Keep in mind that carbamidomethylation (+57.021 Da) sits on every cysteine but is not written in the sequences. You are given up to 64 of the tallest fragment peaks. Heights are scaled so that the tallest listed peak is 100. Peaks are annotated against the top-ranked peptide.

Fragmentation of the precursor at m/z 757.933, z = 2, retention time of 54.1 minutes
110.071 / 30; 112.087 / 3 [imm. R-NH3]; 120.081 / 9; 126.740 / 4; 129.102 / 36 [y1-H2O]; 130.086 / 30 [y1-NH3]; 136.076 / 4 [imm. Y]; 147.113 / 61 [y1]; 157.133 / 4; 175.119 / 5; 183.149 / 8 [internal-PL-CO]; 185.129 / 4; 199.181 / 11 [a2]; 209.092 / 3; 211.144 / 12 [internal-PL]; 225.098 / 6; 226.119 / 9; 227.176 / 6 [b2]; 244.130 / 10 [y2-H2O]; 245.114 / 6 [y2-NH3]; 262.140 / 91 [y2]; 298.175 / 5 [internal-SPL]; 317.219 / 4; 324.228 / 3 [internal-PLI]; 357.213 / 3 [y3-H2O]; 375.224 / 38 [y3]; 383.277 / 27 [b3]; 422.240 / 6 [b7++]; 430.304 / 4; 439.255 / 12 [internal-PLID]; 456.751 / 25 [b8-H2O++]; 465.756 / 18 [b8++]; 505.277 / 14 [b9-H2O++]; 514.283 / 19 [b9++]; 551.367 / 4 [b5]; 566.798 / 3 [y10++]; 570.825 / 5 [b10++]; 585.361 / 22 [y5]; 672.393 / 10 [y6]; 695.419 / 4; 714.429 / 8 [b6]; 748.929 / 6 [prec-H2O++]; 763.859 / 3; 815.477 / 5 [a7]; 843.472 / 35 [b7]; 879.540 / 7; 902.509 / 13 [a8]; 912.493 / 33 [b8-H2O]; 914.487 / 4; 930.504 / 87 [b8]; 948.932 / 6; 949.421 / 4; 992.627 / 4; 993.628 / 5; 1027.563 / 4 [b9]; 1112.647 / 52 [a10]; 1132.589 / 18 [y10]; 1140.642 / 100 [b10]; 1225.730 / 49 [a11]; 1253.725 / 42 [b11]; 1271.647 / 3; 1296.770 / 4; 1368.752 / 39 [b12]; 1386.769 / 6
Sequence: IIRPAYESPLIDK
Match confidence: 99%
Not ruled out: nothing close
Modifications: none
Elemental formula: C70H115N17O20
Theoretical neutral mass: 1513.8504 Da
Intensity explained: 88%
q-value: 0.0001
Protein match: Citrate synthase (GQ588_13900, A0A857DNS5)
Position in protein: 434-446
Taxon: Dehalobacter restrictus
Neutral mass: 1513.851 Da

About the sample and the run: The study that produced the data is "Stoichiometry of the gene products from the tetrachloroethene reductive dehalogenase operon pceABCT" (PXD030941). The sample under study is from Dehalobacter restrictus. Proteins were subjected to digestion with trypsin. Data were collected with HCD fragmentation on Orbitrap Exploris 480.